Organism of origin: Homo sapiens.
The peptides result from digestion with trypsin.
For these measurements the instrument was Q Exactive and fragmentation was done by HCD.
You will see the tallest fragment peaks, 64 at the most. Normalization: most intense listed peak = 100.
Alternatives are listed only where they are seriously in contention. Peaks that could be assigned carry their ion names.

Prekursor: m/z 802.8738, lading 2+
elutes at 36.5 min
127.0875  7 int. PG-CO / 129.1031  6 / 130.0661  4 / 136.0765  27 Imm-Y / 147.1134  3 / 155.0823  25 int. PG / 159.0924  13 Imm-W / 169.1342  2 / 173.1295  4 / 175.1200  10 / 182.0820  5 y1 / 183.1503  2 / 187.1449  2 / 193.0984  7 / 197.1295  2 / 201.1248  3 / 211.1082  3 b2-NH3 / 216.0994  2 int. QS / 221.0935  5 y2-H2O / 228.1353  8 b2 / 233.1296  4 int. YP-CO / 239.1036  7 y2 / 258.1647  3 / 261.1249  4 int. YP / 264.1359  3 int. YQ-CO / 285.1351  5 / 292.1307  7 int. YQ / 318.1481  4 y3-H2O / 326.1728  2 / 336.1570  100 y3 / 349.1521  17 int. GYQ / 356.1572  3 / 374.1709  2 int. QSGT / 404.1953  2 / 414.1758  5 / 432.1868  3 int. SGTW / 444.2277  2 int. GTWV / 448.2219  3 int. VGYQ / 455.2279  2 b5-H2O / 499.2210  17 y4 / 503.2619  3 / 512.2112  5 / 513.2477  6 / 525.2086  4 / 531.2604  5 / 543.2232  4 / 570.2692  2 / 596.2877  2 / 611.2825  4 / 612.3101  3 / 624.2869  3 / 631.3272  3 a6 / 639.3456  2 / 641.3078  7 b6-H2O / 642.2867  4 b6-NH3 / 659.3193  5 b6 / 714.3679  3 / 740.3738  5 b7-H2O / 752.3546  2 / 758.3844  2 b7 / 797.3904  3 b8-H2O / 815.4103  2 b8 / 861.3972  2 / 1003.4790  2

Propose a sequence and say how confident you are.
{"VQSGTWVGYQYPGY": "near certain, 99%"}

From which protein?
Beta-crystallin B2 (CRYBB2, P43320), residues 146 to 159.